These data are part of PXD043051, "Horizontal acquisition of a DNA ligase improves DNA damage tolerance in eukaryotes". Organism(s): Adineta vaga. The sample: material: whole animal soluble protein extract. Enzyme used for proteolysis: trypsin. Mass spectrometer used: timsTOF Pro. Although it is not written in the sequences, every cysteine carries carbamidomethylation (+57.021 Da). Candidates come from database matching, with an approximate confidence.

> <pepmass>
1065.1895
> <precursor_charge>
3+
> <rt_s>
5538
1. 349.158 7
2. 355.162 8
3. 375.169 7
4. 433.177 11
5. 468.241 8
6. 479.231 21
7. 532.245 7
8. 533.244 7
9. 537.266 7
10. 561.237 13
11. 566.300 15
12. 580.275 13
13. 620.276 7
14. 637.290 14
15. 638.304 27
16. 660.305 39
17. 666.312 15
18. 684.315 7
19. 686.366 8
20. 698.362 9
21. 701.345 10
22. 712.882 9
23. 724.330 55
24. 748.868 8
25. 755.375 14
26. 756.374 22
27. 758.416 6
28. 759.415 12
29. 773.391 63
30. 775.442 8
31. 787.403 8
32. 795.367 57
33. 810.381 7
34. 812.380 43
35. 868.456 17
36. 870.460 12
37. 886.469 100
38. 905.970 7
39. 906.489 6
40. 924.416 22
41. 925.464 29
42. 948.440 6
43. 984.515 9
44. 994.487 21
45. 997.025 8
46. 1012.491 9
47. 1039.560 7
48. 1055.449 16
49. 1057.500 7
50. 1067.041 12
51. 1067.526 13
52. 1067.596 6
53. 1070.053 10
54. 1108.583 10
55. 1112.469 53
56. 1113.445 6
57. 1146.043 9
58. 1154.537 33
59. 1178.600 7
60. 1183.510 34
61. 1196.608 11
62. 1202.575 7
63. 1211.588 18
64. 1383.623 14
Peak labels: {"479.231": "y4", "580.275": "y5", "637.290": "y6", "724.330": "y7", "795.367": "y8", "924.416": "y9", "1055.449": "y10", "1112.469": "y11", "1183.510": "y12", "1383.623": "y14", "748.868": "y15^2", "1154.537": "y23^2", "532.245": "b5", "660.305": "b6", "773.391": "b7", "886.469": "b8", "375.169": "y3-17", "620.276": "y6-17", "1146.043": "y23-17^2", "1202.575": "y24-17^2", "755.375": "b7-18", "868.456": "b8-18", "1108.583": "b11-17", "355.162": "internal PAAD", "433.177": "internal TMAE"}
Rank 1: VTMAEQIIPAADLSEQISLAGMEASGTSNMK
Confidence: confident, 99%
Calculated mass: 3192.5353 Da; Error: +3.6 ppm; Bonds covered: 15 of 30; Order not fixed by the main ion series: V1-E5, P9-Q16, S18-L19, S28-K31